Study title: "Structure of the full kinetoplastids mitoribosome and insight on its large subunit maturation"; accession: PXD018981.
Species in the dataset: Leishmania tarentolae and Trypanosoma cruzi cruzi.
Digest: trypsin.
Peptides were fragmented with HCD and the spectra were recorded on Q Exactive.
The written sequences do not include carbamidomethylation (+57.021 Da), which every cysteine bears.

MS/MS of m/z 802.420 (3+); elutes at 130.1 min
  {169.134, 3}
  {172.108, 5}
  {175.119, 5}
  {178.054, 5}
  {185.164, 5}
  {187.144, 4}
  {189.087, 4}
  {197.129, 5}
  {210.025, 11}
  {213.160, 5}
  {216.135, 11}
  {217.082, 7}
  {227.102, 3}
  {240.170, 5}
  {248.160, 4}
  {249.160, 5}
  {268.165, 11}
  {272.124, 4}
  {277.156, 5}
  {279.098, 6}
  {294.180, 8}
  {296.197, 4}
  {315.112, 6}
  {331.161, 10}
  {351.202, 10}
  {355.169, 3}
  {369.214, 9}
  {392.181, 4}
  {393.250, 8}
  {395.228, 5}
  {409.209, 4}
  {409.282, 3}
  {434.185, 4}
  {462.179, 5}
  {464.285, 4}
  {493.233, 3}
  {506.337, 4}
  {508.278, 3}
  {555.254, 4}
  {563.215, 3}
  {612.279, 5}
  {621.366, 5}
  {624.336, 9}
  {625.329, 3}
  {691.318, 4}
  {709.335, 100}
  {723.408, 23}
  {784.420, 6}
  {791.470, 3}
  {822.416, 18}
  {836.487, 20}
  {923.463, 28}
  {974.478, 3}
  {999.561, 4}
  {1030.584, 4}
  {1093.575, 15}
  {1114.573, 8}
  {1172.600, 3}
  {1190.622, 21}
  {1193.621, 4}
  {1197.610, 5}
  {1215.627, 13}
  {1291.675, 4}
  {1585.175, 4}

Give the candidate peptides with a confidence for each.
SKDPPVVLYDTPGLTLPGCFTK [99%]

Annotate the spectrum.
PV-CO internal: 169.134
VL-CO internal: 185.164
DT-CO internal: 189.087
PV internal: 197.129
VL internal: 213.160
b2: 216.135
DT internal: 217.082
y2: 248.160
LY-CO internal: 249.160
PGL internal: 268.165
LY internal: 277.156
YD internal: 279.098
PPV internal: 294.180
PVV internal: 296.197
PGC internal: 315.112
b3: 331.161
y6++: 355.169
TPGL internal: 369.214
LYD internal: 392.181
PPVV internal: 393.250
y3: 395.228
DPPV internal: 409.209
PVVL internal: 409.282
PGCF internal: 462.179
PPVVL internal: 506.337
y4: 555.254
y5: 612.279
b6: 624.336
y6-H2O: 691.318
y6: 709.335
b7: 723.408
y7: 822.416
b8: 836.487
y8: 923.463
b9: 999.561
y10: 1093.575
b10: 1114.573
y11-H2O: 1172.600
y11: 1190.622
b11-H2O: 1197.610
b11: 1215.627
y12: 1291.675

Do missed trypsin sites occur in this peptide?
1 in total, after K2.

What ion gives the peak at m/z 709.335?
Peak at m/z 709.335, assigned y6: the last 6 residues (PGCFTK), charge 1+.

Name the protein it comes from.
G domain-containing protein (LtaPh_3551800, A0A640KTU8, Leishmania tarentolae), residues 221 to 242.